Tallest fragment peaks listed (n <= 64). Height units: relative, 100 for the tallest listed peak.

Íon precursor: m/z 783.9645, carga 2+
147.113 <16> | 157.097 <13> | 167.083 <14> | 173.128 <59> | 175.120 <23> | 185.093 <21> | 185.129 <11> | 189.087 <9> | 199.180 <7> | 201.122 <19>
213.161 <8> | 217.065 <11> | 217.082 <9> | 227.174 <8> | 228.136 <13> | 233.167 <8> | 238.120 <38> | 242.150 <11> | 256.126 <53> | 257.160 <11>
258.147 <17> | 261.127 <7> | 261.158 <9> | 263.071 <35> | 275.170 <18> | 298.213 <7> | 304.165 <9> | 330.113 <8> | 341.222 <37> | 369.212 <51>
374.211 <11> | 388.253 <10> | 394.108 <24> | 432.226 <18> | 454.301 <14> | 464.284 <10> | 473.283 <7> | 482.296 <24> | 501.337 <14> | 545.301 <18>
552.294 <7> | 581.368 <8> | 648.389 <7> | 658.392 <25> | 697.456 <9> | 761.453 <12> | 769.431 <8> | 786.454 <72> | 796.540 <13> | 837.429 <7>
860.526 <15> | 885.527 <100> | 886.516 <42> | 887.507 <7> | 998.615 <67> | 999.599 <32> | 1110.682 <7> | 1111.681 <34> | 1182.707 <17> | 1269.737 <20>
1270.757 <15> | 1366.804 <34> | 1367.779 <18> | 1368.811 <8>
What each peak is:
| m/z | ion |
|---|---|
| 175.120 | y1 |
| 304.165 | y2 |
| 432.226 | y3 |
| 545.301 | y4 |
| 658.392 | y5 |
| 786.454 | y6 |
| 885.527 | y7 |
| 998.615 | y8 |
| 1111.681 | y9 |
| 1182.707 | y10 |
| 1269.737 | y11 |
| 1366.804 | y12 |
| 201.122 | b2 |
| 769.431 | y6-NH3 |
| 173.128 | a2 |
| 157.097 | int. PS-CO |
| 167.083 | int. PS-H2O |
| 185.093 | int. PS |
| 185.129 | int. AL |
| 213.161 | int. LV |
| 228.136 | int. VQ |
| 242.150 | int. QL |
| 298.213 | int. ALL |
| 341.222 | int. LVQ |
| 369.212 | int. PSAL |
| 454.301 | int. LLVQ |
| 482.296 | int. PSALL |
| 581.368 | int. PSALLV |
Likeliest peptide: TVPSALLVQLIQER
Estimated confidence: high, 99%
Modified residues: none
Molecular formula: C70H123N19O21
Matched intensity: 58%
From protein: Adenylate kinase 8 (AK8, Q96MA6)
Location: 112-125
Organism: Homo sapiens
Neutral mass: 1565.914 Da
Residues the ladder does not order: T1-V2

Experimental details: Source species: Homo sapiens. Sample conditions: material: spermatozoa; clinical group: healthy normozoospermic fertile. Proteins were cut into peptides with trypsin. Measurements were performed with Q Exactive HF as the instrument.